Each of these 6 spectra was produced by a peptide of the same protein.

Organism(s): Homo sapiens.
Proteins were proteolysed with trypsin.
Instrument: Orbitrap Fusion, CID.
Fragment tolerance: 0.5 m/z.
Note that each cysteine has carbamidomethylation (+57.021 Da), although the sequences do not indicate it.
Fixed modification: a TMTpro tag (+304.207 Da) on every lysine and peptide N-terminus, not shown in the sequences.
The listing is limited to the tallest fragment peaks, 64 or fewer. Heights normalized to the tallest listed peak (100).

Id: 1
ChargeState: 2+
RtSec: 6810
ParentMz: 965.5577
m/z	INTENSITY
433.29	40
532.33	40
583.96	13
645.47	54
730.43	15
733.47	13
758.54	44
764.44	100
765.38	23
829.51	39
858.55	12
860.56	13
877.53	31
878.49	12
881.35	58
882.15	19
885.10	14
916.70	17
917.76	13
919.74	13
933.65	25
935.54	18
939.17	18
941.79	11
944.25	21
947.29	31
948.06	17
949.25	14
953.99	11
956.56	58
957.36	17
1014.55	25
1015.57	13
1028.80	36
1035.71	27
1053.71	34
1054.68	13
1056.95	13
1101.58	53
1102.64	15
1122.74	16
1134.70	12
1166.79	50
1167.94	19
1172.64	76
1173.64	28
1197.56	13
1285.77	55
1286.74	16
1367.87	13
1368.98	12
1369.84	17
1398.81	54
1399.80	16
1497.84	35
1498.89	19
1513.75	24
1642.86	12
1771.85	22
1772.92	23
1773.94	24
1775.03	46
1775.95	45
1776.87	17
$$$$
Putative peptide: QVLIASHLPSYELR [0.99]
Ion assignments: 764.44 [y6], 1172.64 [y10], 956.56 [prec-H2O^2], 1285.77 [y11], 645.47 [b3], 1398.81 [y12], 1101.58 [y9], 1166.79 [b8], 758.54 [b4], 433.29 [b1], 532.33 [b2], 829.51 [b5], 1497.84 [y13], 1053.71 [b7], 877.53 [y7], 1173.64 [y10 13C], 1035.71 [b7-H2O], 1014.55 [y8], 1513.75 [b11], 765.38 [y6 13C], 1498.89 [y13 13C], 1167.94 [b8 13C], 916.70 [b6], 1286.74 [y11 13C], 1399.80 [y12 13C], 1102.64 [y9 13C], 583.96 [b8^2], 1054.68 [b7 13C], 860.56 [y7-NH3], 1015.57 [y8 13C], 1642.86 [b12], 878.49 [y7 13C]

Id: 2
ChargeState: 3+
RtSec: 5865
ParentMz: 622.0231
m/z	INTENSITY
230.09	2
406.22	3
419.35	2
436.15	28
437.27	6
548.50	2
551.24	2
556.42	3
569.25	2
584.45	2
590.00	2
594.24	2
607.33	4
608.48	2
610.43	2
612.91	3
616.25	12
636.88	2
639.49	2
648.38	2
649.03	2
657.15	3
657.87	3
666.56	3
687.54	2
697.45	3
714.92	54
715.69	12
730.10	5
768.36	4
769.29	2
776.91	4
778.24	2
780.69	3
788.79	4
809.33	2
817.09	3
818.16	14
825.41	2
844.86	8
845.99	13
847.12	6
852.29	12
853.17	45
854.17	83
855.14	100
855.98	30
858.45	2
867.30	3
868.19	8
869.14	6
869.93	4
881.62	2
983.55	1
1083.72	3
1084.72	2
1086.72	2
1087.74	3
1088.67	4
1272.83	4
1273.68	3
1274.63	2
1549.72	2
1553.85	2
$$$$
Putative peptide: TYQAIKDFNR [0.99]
Ion assignments: 714.92 [b7^2], 436.15 [y3], 616.25 [prec-H2O^3], 437.27 [y3 13C], 730.10 [y9^2], 788.79 [b8^2], 768.36 [b4], 406.22 [b1], 697.45 [b3], 569.25 [b2], 769.29 [b4 13C], 983.55 [y5]

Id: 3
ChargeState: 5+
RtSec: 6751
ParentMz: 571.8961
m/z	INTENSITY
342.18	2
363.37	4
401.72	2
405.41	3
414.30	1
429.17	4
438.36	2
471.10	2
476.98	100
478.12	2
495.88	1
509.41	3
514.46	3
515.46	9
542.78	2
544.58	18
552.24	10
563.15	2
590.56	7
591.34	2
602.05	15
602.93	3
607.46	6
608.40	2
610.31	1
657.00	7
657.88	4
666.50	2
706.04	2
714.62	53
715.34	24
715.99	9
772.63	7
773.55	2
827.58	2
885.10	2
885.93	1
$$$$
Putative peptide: HMFHVAWVDPEDPYKGYR [0.99]
Ion assignments: 476.98 [y9^3 or b9^3], 714.62 [b9^2], 715.34 [y9^2], 544.58 [y6^2], 602.05 [y7^2], 552.24 [b11^3], 515.46 [y10^3], 772.63 [y10^2], 657.00 [b8^2], 607.46 [b7^2], 514.46 [b6^2], 885.10 [b12^2], 666.50 [y8^2]

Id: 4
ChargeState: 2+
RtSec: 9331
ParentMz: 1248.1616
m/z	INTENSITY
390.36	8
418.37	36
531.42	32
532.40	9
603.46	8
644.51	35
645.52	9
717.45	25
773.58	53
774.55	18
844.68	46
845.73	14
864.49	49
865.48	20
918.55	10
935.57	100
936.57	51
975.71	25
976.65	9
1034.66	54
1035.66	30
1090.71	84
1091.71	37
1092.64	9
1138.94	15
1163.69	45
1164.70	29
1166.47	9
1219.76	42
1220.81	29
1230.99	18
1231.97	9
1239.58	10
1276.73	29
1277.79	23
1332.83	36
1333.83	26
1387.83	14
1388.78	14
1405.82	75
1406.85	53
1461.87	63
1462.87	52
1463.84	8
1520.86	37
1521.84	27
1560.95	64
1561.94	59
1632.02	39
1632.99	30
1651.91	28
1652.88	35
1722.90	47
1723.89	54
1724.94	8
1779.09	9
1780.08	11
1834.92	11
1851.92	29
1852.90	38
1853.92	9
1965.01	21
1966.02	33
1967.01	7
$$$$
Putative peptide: LLLEAMDELEVAFNNTNVR [0.99]
Ion assignments: 935.57 [y8], 1090.71 [b7], 1405.82 [y12], 1560.95 [b11], 1461.87 [b10], 1561.94 [b11 13C], 1723.89 [y15 13C], 1034.66 [y9], 1406.85 [y12 13C], 773.58 [b4], 1462.87 [b10 13C], 936.57 [y8 13C], 864.49 [y7], 1722.90 [y15], 844.68 [b5], 1163.69 [y10], 1219.76 [b8], 1632.02 [b12], 1852.90 [y16 13C], 1091.71 [b7 13C], 1520.86 [y13], 1332.83 [b9], 418.37 [b1], 1652.88 [y14 13C], 644.51 [b3], 531.42 [b2], 1035.66 [y9 13C], 1632.99 [b12 13C], 1851.92 [y16], 1164.70 [y10 13C], 1220.81 [b8 13C], 1276.73 [y11], 1651.91 [y14], 1521.84 [y13 13C], 1333.83 [b9 13C], 975.71 [b6], 717.45 [y6], 1277.79 [y11 13C], 1965.01 [y17], 865.48 [y7 13C], 774.55 [b4 13C], 1388.78 [y12-NH3], 845.73 [b5 13C], 1387.83 [y12-H2O], 1780.08 [b13 13C], 1834.92 [y16-NH3], 918.55 [y8-NH3], 1239.58 [prec-H2O^2], 976.65 [b6 13C], 1779.09 [b13], 532.40 [b2 13C], 645.52 [b3 13C], 390.36 [a1], 603.46 [y5]

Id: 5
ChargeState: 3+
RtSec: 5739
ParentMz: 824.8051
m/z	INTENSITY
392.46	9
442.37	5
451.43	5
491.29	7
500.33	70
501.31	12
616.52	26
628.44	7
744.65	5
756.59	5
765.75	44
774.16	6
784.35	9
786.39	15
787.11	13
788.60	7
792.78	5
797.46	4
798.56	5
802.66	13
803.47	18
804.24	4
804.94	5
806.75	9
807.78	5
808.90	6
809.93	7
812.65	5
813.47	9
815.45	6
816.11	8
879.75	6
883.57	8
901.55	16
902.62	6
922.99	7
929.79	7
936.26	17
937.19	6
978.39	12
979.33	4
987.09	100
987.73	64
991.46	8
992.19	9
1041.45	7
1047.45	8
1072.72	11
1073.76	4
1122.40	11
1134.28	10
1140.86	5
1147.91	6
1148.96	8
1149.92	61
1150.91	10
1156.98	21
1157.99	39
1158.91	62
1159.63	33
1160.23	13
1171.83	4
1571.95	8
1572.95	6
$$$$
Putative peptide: SVHSSVPLLNSKDPIDR [0.99]
Ion assignments: 987.09 [b13^2], 500.33 [y4], 1149.92 [b16^2], 901.55 [b6], 786.39 [y11^2], 802.66 [b5], 978.39 [b13-H2O^2], 501.31 [y4 13C], 784.35 [b5-H2O], 392.46 [b1], 1571.95 [y11], 991.46 [y15^2], 883.57 [b6-H2O], 1047.45 [y6], 922.99 [y14^2], 1041.45 [y16^2], 929.79 [b12^2], 628.44 [b3], 491.29 [b2], 879.75 [y13^2], 1572.95 [y11 13C], 902.62 [b6 13C], 1140.86 [b16-H2O^2], 451.43 [b6^2]

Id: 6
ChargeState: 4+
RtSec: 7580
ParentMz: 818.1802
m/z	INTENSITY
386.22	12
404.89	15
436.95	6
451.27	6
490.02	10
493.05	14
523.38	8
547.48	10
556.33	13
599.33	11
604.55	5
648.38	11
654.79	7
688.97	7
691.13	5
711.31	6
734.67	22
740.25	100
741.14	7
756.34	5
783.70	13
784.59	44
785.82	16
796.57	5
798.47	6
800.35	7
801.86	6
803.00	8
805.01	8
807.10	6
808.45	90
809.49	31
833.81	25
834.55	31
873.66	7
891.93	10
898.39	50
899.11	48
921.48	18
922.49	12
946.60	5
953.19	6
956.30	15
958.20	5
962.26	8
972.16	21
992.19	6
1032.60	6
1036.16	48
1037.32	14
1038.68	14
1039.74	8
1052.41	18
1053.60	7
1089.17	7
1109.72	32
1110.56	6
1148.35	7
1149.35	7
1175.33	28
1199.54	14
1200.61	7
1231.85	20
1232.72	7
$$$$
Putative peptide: QLKDNTCVVEFQFMLPTSHPNR [0.99]
Ion assignments: 808.45 [y7], 898.39 [b10^2], 1036.16 [b12^2], 784.59 [b8^2], 1109.72 [b13^2], 809.49 [y7 13C], 1175.33 [b14^2], 833.81 [b9^2], 972.16 [b11^2], 1231.85 [b15^2], 1052.41 [y9], 921.48 [y8], 404.89 [y7^2], 1199.54 [y10], 922.49 [y8 13C], 386.22 [y3], 547.48 [b4^2], 490.02 [b3^2], 962.26 [b19^3], 523.38 [y4], 1200.61 [y10 13C], 1089.17 [y18^2], 1053.60 [y9 13C], 711.31 [y6], 604.55 [b5^2]

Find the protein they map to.
Acetyl-CoA carboxylase 1 (ACACA, Q13085).